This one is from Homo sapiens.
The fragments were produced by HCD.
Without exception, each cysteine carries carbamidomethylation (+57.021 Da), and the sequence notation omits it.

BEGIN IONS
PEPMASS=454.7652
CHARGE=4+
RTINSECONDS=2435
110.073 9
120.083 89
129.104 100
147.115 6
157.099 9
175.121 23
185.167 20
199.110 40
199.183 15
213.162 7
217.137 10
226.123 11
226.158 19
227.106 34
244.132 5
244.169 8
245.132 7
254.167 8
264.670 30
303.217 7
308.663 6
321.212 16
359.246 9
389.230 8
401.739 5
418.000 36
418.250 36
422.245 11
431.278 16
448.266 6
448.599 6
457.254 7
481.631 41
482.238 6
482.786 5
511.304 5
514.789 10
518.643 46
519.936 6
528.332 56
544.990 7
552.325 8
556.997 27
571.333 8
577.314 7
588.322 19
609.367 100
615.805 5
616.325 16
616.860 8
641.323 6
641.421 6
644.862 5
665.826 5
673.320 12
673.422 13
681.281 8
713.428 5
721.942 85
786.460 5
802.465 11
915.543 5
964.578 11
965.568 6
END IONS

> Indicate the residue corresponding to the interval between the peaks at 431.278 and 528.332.
Spacing 97.054 -> proline (P), residue mass 97.053.

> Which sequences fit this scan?
FPEPKPRPPELPQKR (very high)

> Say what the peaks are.
immonium F 120.083, y1 175.121, int(PE-CO) 199.110, a2 217.137, int(PQ) 226.123, int(PK) 226.158, int(PE) 227.106, b2 245.132, int(PR) 254.167, y4++ 264.670, y2 303.217, y5++ 321.212, y14++++ 418.000, y14++++ 13C 418.250, y3 431.278, y12+++ 481.631, y8++ 482.786, y4-NH3 511.304, b9-H2O++ 514.789, y4 528.332, y9-NH3++ 552.325, y14+++ 556.997, int(PRPPE) 577.314, b10++ 588.322, y10++ 609.367, y5 641.421, b11++ 644.862, y11++ 673.422, y12-NH3++ 713.428, y12++ 721.942, y13++ 786.460, y8 964.578